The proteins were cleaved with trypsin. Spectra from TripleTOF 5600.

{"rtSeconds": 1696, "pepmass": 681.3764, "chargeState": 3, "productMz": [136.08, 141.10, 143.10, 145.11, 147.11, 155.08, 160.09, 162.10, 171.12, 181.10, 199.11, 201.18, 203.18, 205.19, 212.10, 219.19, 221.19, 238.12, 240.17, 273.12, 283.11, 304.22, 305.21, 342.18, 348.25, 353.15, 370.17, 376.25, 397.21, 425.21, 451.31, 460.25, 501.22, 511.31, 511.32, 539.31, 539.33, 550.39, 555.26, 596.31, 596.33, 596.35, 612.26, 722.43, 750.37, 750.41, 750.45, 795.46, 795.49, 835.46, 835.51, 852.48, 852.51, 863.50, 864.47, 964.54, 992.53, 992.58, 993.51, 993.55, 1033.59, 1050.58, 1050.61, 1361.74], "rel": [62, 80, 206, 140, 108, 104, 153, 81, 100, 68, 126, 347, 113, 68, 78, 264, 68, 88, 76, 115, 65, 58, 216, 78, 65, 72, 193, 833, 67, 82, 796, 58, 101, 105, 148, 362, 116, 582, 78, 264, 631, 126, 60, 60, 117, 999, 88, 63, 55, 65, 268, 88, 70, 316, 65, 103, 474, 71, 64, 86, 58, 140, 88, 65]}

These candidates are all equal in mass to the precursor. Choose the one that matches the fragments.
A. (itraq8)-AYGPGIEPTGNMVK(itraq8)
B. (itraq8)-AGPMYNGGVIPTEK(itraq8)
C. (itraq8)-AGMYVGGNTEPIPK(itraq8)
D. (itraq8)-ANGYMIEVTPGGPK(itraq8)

(A)

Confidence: secure
Explained peaks: 750.41 -> b5 | 376.25 -> b1 | 451.31 -> y1 | 596.33 -> b3 | 550.39 -> y2 | 992.53 -> b7 | 539.31 -> b2 | 863.50 -> b6 | 305.21 -> cleaved tag | 370.17 -> internal PTGN | 511.32 -> a2 | 1050.58 -> y7 | 199.11 -> internal PT | 852.48 -> y5 | 212.10 -> internal GPG | 181.10 -> internal PT-H2O | 348.25 -> a1 | 835.46 -> y5-NH3 | 795.46 -> y4 | 136.08 -> imm Y